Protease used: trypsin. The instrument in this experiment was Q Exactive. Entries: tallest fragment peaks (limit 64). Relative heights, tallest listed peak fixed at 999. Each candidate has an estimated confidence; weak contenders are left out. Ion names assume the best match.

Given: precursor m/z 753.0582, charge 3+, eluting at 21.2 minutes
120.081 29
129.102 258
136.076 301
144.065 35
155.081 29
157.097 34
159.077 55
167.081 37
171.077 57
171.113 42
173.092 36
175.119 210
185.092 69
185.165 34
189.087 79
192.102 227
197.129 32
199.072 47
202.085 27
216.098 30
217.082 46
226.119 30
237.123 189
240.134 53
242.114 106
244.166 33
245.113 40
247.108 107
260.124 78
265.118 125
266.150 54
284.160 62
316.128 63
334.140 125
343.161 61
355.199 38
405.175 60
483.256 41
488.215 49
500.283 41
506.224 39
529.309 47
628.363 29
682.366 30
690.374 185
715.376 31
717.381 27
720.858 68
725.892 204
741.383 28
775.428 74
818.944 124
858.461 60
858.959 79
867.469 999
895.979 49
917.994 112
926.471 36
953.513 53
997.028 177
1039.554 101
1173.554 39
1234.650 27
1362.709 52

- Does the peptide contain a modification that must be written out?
  Nope.

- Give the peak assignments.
  136.076 imm(Y), 155.081 internal-AT-H2O, 157.097 internal-PS-CO, 159.077 internal-SA, 167.081 internal-PS-H2O, 171.077 internal-TS-H2O, 171.113 internal-VA, 173.092 internal-AT, 175.119 y1, 185.092 internal-PS, 189.087 internal-TS, 197.129 internal-PV, 216.098 internal-QS, 226.119 internal-GAP, 237.123 a2, 242.114 internal-TSA-H2O, 247.108 b2-H2O, 260.124 internal-TSA, 265.118 b2, 266.150 internal-PSV-H2O, 284.160 internal-PSV, 334.140 b3-H2O, 355.199 internal-PSVA, 405.175 b4-H2O, 483.256 y4-NH3, 500.283 y4, 506.224 b5-H2O, 690.374 y13^2+, 715.376 y7, 717.381 y14-NH3^2+, 725.892 y14^2+, 775.428 y15^2+, 818.944 y16^2+, 858.461 y17-H2O^2+, 858.959 y17-NH3^2+, 867.469 y17^2+, 917.994 y18^2+, 953.513 y19^2+, 997.028 y20^2+, 1039.554 y10, 1362.709 y13-NH3

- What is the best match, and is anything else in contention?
  YTSATPSVAPSRPVQSGAPVER (prob. 0.99)